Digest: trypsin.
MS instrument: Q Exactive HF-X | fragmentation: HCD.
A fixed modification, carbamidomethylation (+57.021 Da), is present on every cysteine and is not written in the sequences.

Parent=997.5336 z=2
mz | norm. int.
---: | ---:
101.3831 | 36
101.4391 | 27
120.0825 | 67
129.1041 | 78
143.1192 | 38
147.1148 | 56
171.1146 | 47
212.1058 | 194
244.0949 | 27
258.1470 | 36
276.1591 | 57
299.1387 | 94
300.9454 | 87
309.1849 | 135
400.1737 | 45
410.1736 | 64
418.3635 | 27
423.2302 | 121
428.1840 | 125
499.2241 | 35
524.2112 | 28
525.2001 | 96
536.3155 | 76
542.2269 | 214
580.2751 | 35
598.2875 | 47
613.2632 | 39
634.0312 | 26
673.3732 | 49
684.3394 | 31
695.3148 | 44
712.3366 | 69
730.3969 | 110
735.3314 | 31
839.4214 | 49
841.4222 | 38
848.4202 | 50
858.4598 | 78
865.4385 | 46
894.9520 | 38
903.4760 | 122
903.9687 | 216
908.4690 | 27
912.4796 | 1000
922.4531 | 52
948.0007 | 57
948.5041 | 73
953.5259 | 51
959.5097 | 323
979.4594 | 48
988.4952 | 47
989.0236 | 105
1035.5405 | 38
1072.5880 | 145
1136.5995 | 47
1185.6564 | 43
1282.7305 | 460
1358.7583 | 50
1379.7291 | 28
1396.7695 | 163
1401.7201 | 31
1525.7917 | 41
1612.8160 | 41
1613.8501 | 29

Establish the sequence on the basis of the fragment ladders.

Precursor record: m/z 997.5336 | charge 2+ | neutral mass 1993.053 Da.

The y series is read from the C-terminus and starts from water plus a proton (19.018):
y1 147.1148: +128.0970 = K
y2 276.1591: +129.0443 = E
y3 423.2302: +147.0711 = F
y4 536.3155: +113.0853 = L/I
y5 673.3732: +137.0577 = H
y6 730.3969: +57.0237 = G
y7 858.4598: +128.0629 = Q
y8 959.5097: +101.0499 = T
y9 1072.5880: +113.0783 = L/I
y10 1185.6564: +113.0684 = L/I
y12 1396.7695: +211.1131 = a gap, perhaps N + P
MH+ minus the last y ion: 597.29 = a gap (residues unknown)

From a start of one proton (1.007), the b ions read from the N-terminal end:
b2 171.1146: +170.1073 = a gap, perhaps A + V, or G + L/I
b? 598.2875: +427.1729 = a gap (residues unknown)
b? 712.3366: +114.0491 = N
b? 1035.5405: +323.2039 = a gap (residues unknown)
b? 1136.5995: +101.0590 = T

The complement of y 1185.6564 lies 97.07 from b 712.3366: P

These steps get as far as (170.1073 Da)(427.1729 Da)NPLLTQGHLFEK, leaving the gaps open. Read L as L or I.

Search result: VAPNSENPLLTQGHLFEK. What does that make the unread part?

The gap of 170.1073 is VA, calculated 170.106.
The gap of 427.1729 is PNSE, calculated 427.170.
The whole peptide comes to 1993.027 Da, against 1993.053 measured.

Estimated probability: 99%
Identified fragments: 147.1148 = y1, 276.1591 = y2, 423.2302 = y3, 536.3155 = y4, 673.3732 = y5, 730.3969 = y6, 858.4598 = y7, 959.5097 = y8, 1072.5880 = y9, 1185.6564 = y10, 1282.7305 = y11, 1396.7695 = y12, 1525.7917 = y13, 1612.8160 = y14, 912.4796 = y16²⁺, 948.0007 = y17²⁺, 171.1146 = b2, 598.2875 = b6, 712.3366 = b7, 922.4531 = b9, 1035.5405 = b10, 1136.5995 = b11, 129.1041 = y1-H2O, 258.1470 = y2-H2O, 841.4222 = y7-NH3, 1379.7291 = y12-NH3, 903.4760 = y16-H2O²⁺, 903.9687 = y16-NH3²⁺, 580.2751 = b6-H2O, 695.3148 = b7-NH3, 143.1192 = a2, 684.3394 = a7, 989.0236 = parent-NH3²⁺, 212.1058 = PN internal, 244.0949 = EN internal, 299.1387 = PNS internal, 428.1840 = PNSE internal, 542.2269 = PNSEN internal, 120.0825 = immonium F, 948.5041 = y17²⁺ iso1